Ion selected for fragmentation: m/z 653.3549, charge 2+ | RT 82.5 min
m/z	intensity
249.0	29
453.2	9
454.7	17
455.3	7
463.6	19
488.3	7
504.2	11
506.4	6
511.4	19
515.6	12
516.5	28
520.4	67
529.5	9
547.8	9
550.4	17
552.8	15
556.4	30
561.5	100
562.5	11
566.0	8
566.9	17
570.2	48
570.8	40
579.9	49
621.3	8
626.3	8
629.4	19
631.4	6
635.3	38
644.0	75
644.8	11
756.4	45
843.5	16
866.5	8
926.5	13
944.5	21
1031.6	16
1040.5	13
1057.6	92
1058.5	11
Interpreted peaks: 1057.6 b11, 644.0 prec-H2O++, 579.9 b12++, 756.4 b8, 249.0 y2, 944.5 b10, 629.4 a7, 550.4 y5, 843.5 b9, 926.5 b10-H2O, 1040.5 b11-NH3, 1058.5 b11 iso1, 529.5 b11++, 631.4 y6-H2O
Top hit: RTVGSGVVSTITE
Confidence: probable
Calculated mass: 1304.6936 Da | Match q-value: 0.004 | Precursor neutral mass: 1304.695 Da | Order taken from the database: R1-V8

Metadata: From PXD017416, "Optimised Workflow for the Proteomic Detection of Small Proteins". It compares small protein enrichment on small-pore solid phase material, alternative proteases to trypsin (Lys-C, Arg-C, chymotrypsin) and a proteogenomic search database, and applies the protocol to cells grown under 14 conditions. Experimental condition: organism: Bacillus subtilis; strain: 168 trp+; material: cells; extract: Arg-C digest; method: LTQ Orbitrap Elite, CID. The proteins underwent trypsin digestion. MS2 fragmentation method: CID. Low-resolution MS/MS; allow 0.5 m/z on fragment masses.